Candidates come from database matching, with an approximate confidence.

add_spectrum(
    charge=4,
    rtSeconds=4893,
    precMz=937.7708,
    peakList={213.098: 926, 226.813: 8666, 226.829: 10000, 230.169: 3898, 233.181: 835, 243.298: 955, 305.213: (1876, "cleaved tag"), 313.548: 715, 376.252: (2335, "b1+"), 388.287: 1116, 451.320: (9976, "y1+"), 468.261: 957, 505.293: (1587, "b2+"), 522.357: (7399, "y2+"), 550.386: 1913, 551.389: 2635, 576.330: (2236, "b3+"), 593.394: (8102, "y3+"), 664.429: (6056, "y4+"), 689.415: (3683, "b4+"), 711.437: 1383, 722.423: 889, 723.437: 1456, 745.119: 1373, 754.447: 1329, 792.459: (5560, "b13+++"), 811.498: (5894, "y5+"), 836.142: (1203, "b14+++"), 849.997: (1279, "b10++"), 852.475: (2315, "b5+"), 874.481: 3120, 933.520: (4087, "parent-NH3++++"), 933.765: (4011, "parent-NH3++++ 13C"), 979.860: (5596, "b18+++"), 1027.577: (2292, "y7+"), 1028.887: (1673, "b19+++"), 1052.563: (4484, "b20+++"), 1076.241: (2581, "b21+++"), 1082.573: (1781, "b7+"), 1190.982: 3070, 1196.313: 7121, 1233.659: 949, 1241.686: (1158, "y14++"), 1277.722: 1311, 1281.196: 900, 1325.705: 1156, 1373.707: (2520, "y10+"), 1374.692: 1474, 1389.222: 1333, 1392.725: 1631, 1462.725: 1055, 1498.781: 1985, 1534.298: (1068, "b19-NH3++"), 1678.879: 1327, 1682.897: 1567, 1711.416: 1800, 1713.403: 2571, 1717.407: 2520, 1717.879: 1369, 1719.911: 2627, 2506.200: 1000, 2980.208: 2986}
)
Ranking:
#1 (+304.21)-AEALYTEIAK(+304.21)K(+304.21)EDMNTTDFAAAK(+304.21), probability 99%
Chemical formula: C142[13C]28H275N31[15N]8O51S | Theoretical neutral mass: 3747.0547 Da | Precursor error: -0.2 ppm | Cleavages seen: 16 of 22 | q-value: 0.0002 | Taxon: Bdellovibrio bacteriovorus

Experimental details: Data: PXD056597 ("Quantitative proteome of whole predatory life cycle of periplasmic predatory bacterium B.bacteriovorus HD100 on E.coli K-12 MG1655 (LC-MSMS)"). Sample: Bdellovibrio bacteriovorus HD100. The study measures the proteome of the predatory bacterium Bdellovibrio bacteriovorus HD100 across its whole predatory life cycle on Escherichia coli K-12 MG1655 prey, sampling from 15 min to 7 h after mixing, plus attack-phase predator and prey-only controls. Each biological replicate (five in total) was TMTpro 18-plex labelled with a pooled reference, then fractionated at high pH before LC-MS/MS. Sample conditions: strain: HD100 and K-12 MG1655; material: cell pellet; genotype: wild type; medium: Ca/HEPES buffer. The enzyme used for digestion was trypsin. The experiment used Orbitrap Fusion Lumos as its mass spectrometer.